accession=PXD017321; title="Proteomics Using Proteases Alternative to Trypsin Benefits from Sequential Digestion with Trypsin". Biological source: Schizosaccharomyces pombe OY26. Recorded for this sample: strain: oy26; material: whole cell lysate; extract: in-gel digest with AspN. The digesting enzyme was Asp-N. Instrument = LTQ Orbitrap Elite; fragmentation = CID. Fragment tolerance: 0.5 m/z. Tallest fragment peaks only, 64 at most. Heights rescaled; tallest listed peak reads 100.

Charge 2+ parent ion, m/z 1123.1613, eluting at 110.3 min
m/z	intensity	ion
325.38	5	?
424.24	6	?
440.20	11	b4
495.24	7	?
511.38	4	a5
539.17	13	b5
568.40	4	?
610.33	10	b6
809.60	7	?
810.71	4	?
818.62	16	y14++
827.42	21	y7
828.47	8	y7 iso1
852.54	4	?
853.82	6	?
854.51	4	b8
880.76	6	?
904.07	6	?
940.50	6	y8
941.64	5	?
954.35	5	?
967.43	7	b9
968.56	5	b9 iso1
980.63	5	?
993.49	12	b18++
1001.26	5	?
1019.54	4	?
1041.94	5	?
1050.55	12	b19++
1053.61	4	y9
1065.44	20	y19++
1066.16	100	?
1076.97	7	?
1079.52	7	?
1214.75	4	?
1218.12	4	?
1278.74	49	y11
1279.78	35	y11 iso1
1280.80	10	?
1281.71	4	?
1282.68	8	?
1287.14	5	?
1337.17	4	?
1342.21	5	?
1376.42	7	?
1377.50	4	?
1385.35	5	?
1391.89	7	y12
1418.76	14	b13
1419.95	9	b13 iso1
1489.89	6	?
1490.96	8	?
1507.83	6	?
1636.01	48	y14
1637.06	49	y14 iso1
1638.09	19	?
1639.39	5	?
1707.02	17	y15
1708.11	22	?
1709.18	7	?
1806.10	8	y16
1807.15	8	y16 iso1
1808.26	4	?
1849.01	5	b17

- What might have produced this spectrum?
  DPQVVAPFLPKLLPGLYHIK [firm, 99%]

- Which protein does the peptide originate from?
  Elongation factor 3 (tef3, O94489), residues 284 to 303.

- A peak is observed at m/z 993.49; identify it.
  That peak, m/z 993.49, is b18++: the first 18 residues (DPQVVAPFLPKLLPGLYH), charge 2+.

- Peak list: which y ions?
  y7, y8, y9, y11, y12, y14, y15, y16 and y19.

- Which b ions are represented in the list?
  b4, b5, b6, b8, b9, b13, b17, b18 and b19.